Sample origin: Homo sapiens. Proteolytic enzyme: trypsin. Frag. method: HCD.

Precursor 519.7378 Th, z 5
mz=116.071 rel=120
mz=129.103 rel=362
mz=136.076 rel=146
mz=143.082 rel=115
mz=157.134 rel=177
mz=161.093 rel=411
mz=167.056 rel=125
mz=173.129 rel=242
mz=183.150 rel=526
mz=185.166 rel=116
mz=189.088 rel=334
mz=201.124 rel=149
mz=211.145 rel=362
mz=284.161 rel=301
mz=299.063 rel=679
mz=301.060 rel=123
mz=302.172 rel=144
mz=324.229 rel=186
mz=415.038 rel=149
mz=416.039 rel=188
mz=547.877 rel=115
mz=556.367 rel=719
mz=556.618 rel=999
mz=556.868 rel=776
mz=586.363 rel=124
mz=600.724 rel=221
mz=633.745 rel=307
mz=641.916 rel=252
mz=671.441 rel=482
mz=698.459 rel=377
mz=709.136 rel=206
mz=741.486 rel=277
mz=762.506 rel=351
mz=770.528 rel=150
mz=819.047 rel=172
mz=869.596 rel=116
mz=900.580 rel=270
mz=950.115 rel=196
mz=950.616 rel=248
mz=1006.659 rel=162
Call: TSLAPIIVYIKITSPKVLQRLIK
Assignment confidence: near certain, 99%
Modified residues: none
Molecular formula: C123H216N30O30
Precursor error: +8.8 ppm
Annotation:
mz=116.071 rel=120 id=?
mz=129.103 rel=362 id=y1-H2O+
mz=136.076 rel=146 id=imm(Y)
mz=143.082 rel=115 id=?
mz=157.134 rel=177 id=?
mz=161.093 rel=411 id=a2+
mz=167.056 rel=125 id=?
mz=173.129 rel=242 id=internal-SL-CO
mz=183.150 rel=526 id=internal-PI-CO
mz=185.166 rel=116 id=?
mz=189.088 rel=334 id=b2+
mz=201.124 rel=149 id=internal-SL
mz=211.145 rel=362 id=internal-PI
mz=284.161 rel=301 id=b3-H2O+
mz=299.063 rel=679 id=?
mz=301.060 rel=123 id=?
mz=302.172 rel=144 id=b3+
mz=324.229 rel=186 id=internal-PII
mz=415.038 rel=149 id=?
mz=416.039 rel=188 id=?
mz=547.877 rel=115 id=y9++
mz=556.367 rel=719 id=?
mz=556.618 rel=999 id=?
mz=556.868 rel=776 id=?
mz=586.363 rel=124 id=internal-PIIVY
mz=600.724 rel=221 id=y15+++
mz=633.745 rel=307 id=y16+++
mz=641.916 rel=252 id=y11++
mz=671.441 rel=482 id=y17+++
mz=698.459 rel=377 id=y12++
mz=709.136 rel=206 id=y18+++
mz=741.486 rel=277 id=y19+++
mz=762.506 rel=351 id=y13++
mz=770.528 rel=150 id=y6+
mz=819.047 rel=172 id=y14++
mz=869.596 rel=116 id=y7+
mz=900.580 rel=270 id=y15++
mz=950.115 rel=196 id=y16++
mz=950.616 rel=248 id=y16++ 13C
mz=1006.659 rel=162 id=y17++